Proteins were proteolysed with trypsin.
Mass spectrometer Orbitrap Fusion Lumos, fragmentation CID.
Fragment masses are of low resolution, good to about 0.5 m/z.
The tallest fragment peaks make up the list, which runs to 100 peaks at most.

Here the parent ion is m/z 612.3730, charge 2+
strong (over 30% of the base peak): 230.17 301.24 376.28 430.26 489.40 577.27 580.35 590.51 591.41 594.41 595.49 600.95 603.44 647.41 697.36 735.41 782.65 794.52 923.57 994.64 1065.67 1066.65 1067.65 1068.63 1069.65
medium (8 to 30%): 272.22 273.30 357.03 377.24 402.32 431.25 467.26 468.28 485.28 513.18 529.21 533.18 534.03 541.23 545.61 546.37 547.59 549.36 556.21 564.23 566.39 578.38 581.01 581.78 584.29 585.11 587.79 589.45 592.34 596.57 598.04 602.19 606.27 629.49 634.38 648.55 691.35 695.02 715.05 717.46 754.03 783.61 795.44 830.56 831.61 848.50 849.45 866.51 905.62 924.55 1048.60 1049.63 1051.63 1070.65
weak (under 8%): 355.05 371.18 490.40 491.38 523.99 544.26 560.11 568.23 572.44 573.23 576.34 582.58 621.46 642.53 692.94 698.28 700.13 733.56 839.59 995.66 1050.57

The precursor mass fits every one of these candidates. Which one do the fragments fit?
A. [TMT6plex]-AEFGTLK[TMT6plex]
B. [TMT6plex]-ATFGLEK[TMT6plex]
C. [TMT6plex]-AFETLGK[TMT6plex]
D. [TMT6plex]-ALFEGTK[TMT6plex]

(A)
For the b and y ions, the match counts are 12 for A, 7 for B, 7 for C and 5 for D.

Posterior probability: 99%
Fragment matches:
273.30  a_1
301.24  b_1
376.28  y_1
377.24  y_1 M+1
402.32  a_2
430.26  b_2
431.25  b_2 M+1
489.40  y_2
490.40  y_2 M+1
549.36  a_3
572.44  y_3-18
577.27  b_3
578.38  b_3 M+1
590.51  y_3
603.44  p-18^2
634.38  b_4
647.41  y_4
648.55  y_4 M+1
717.46  b_5-18
735.41  b_5
794.52  y_5
795.44  y_5 M+1
830.56  b_6-18
848.50  b_6
849.45  b_6 M+1
923.57  y_6
924.55  y_6 M+1